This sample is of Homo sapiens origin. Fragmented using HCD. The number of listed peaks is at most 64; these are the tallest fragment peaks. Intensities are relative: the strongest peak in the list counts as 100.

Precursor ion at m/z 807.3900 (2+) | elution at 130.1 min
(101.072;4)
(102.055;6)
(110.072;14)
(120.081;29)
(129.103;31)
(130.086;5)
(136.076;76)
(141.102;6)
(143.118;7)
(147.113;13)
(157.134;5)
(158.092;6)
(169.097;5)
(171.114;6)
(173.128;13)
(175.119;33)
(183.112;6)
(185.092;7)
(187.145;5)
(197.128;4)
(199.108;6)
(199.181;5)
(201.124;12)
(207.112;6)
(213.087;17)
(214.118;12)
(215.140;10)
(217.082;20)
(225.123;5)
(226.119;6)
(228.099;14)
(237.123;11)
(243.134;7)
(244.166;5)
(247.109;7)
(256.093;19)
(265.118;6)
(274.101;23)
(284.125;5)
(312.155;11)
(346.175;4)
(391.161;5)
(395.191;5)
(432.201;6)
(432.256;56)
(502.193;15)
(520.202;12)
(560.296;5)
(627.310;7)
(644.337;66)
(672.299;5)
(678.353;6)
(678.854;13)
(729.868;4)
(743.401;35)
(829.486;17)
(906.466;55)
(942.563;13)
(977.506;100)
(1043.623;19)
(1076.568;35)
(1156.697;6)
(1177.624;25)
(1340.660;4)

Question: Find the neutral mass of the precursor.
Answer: The value is 1612.765 Da, the product of (m/z − 1.00728) and 2.

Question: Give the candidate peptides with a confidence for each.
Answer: DGTYTVAYVPDVTGR, fairly confident, 90%

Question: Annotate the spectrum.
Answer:
- Imm-Y, 136.076
- internal VA-CO, 143.118
- y1-NH3, 158.092
- internal VA, 171.114
- internal TV-CO, 173.128
- y1, 175.119
- internal TV-H2O, 183.112
- internal PD-CO, 185.092
- internal VP, 197.128
- internal TV, 201.124
- internal PD, 213.087
- internal TY-CO, 237.123
- internal TY-H2O, 247.109
- b3-H2O, 256.093
- internal TY, 265.118
- b3, 274.101
- internal VPD, 312.155
- y4, 432.256
- b5-H2O, 520.202
- y6-NH3, 627.310
- y6, 644.337
- y7, 743.401
- y8, 906.466
- y9, 977.506
- y10, 1076.568
- y11, 1177.624
- y12, 1340.660